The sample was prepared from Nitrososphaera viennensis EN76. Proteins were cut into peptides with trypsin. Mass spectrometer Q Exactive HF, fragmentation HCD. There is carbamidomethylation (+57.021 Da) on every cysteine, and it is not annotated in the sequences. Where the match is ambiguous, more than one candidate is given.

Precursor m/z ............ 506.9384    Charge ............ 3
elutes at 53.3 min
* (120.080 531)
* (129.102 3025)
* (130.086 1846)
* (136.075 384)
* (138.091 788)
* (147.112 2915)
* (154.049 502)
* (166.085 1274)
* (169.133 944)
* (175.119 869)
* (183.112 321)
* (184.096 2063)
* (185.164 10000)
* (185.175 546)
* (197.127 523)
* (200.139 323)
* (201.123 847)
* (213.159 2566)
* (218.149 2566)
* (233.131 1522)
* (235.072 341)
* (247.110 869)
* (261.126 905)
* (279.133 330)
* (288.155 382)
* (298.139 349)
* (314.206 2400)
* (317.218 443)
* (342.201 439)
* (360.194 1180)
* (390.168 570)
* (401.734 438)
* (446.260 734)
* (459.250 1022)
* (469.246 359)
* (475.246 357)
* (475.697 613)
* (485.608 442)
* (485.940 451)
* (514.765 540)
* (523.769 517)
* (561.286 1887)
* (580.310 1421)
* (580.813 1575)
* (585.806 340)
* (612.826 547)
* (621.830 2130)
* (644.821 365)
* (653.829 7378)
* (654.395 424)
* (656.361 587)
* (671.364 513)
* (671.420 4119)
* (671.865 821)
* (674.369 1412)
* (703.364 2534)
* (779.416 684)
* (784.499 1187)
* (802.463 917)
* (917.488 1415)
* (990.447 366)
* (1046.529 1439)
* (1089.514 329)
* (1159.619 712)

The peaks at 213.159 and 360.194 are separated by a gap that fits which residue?
Between the peaks lies a gap of 147.035, matching methionine (M) with oxidation, for which the residue mass is 147.035.

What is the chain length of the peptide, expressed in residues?
Length: 13 residues.

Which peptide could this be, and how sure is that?
  LVM(ox)LEDKIDEVAK (0.99)

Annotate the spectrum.
m/z 129.102: y1-18
m/z 130.086: y1-17
m/z 147.112: y1
m/z 185.164: a2
m/z 200.139: y2-18
m/z 201.123: y2-17
m/z 213.159: b2
m/z 218.149: y2
m/z 233.131: M(ox)L-28 internal
m/z 247.110: VM(ox) internal
m/z 261.126: M(ox)L internal
m/z 317.218: y3
m/z 360.194: b3
m/z 390.168: M(ox)LE internal
m/z 401.734: y7(2+)
m/z 446.260: y4
m/z 459.250: y8(2+)
m/z 469.246: y12(3+)
m/z 485.608: parent-64(3+)
m/z 485.940: parent-64(3+)+i
m/z 514.765: y9-18(2+)
m/z 523.769: y9(2+)
m/z 561.286: y5
m/z 580.310: y10(2+)
m/z 580.813: y10(2+)+i
m/z 621.830: y11-64(2+)
m/z 644.821: y11-18(2+)
m/z 653.829: y11(2+)
m/z 656.361: y6-18
m/z 671.364: y12-64(2+)
m/z 671.865: y12-64(2+)+i
m/z 674.369: y6
m/z 703.364: y12(2+)
m/z 802.463: y7
m/z 917.488: y8
m/z 1046.529: y9
m/z 1159.619: y10